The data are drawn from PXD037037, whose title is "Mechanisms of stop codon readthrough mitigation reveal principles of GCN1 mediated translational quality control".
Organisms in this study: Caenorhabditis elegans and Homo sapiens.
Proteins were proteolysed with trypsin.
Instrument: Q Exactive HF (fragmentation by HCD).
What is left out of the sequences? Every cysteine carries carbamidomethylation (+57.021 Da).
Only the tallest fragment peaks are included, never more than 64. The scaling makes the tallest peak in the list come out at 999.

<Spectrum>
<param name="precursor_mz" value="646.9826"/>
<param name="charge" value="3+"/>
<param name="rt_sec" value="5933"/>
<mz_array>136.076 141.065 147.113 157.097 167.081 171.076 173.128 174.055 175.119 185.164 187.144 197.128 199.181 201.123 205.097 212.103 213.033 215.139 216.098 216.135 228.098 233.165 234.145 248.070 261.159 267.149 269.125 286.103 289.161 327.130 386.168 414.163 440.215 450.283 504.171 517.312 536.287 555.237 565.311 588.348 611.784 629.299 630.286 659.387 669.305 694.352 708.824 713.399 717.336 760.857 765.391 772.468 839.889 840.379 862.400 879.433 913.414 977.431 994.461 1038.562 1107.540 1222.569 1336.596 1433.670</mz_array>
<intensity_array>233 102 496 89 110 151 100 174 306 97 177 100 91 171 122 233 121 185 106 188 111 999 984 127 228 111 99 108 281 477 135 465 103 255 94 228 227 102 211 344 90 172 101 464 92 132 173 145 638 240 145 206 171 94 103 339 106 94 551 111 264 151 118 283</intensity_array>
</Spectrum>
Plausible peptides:
#1 IFGTSPNDIDNAEDRFK 0.99
Mods: none
Molecular formula: C84H127N23O30
Calculated monoisotopic mass: 1937.9119 Da
Explained intensity: 51%
Backbone bonds with an ion: 14 of 16
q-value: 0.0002
Source protein: Multifunctional protein pyr-1 (pyr-1, Q18990)
Location: 1036-1052
Species: Caenorhabditis elegans
Order taken from the database: G3-T4, R15-F16
Peak identities: 147.113 y1 | 450.283 y3 | 565.311 y4 | 694.352 y5 | 765.391 y6 | 879.433 y7 | 440.215 y7^2+ | 994.461 y8 | 1107.540 y9 | 1222.569 y10 | 611.784 y10^2+ | 1336.596 y11 | 1433.670 y12 | 717.336 y12^2+ | 760.857 y13^2+ | 839.889 y15^2+ | 913.414 y16^2+ | 261.159 b2 | 862.400 y7-17 | 977.431 y8-17 | 708.824 y12-17^2+ | 233.165 a2 | 205.097 internal-FG | 212.103 internal-PN | 327.130 internal-PND | 414.163 internal-SPND